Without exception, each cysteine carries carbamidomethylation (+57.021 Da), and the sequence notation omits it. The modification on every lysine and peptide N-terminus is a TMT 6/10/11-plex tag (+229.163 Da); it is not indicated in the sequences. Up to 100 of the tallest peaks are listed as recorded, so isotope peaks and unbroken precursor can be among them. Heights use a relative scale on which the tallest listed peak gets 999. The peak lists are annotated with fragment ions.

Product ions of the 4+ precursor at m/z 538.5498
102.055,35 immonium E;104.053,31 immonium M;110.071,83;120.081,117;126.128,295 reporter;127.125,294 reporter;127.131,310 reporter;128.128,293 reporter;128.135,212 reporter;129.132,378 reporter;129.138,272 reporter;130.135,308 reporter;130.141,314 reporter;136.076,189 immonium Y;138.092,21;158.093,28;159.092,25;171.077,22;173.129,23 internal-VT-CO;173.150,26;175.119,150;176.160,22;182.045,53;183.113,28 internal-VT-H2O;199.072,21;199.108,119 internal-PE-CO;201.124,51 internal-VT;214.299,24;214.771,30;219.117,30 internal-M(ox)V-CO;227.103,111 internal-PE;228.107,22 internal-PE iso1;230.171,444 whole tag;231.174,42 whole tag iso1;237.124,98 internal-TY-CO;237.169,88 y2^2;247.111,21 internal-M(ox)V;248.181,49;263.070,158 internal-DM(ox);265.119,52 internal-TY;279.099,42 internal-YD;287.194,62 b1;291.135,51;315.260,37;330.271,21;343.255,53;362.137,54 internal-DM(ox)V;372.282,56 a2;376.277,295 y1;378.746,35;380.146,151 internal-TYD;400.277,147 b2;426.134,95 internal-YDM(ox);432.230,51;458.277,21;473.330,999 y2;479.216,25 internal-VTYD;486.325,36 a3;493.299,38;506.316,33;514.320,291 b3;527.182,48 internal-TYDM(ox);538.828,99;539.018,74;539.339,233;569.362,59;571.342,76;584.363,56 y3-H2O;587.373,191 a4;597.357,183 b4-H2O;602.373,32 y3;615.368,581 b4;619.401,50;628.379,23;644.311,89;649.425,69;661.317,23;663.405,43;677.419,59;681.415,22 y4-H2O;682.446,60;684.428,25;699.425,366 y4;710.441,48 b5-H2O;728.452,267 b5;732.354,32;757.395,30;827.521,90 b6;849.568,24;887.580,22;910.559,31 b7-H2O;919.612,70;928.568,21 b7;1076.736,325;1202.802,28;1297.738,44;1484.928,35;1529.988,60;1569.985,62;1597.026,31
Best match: GINTLVTYDM(ox)VPEPK (confidence 0.99)
Mods: oxidation on M10
Precursor mass error: +0.1 ppm
Protein: Cytochrome c oxidase subunit 5A, mitochondrial (COX5A, P20674)
Residues: 73-87
Order not shown by the fragments: Y8-V11

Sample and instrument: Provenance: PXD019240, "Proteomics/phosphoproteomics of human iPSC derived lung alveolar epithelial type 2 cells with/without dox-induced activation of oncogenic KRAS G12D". Sample species: Homo sapiens. The protein sample was treated with trypsin for digestion. The data come from Q Exactive HF-X. Note that fragments of known charge are reported as if singly charged.